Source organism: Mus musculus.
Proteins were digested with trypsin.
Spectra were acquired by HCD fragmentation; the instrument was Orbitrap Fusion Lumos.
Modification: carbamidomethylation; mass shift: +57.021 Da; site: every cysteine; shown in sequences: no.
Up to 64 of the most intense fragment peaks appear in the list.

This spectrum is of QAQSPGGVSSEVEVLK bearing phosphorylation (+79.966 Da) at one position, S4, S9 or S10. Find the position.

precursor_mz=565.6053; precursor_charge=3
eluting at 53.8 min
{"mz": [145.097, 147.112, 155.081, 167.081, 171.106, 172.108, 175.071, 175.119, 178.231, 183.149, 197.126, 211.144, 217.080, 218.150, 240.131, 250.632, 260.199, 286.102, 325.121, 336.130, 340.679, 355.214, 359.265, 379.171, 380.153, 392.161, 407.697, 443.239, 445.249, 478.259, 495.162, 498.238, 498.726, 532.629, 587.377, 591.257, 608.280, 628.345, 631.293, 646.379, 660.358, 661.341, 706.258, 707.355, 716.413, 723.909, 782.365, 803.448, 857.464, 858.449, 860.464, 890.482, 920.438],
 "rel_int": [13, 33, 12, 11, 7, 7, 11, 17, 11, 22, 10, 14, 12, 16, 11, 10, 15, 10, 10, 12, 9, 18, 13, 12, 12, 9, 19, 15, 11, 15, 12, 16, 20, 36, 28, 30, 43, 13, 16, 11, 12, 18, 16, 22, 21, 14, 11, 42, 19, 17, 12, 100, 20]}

Position of the modification: S4. Written out: QAQS(+79.97)PGGVSSEVEVLK. The ion evidence from b4 at 495.162, b7 at 706.258 and y8 at 890.482 matches a modified S4 and not a modification on S9. There is a fit between b7 at 706.258, y7 at 803.448 and y8 at 890.482 and S4, and none between b7 at 706.258, y7 at 803.448 and y8 at 890.482 and S10.

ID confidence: almost certain
Peak identities: 890.482 (y8) | 608.280 (b7-H3PO4) | 803.448 (y7) | 147.112 (y1) | 587.377 (y5) | 707.355 (b8-H3PO4) | 716.413 (y6) | 706.258 (b7) | 260.199 (y2) | 359.265 (y3) | 495.162 (b4) | 172.108 (a2)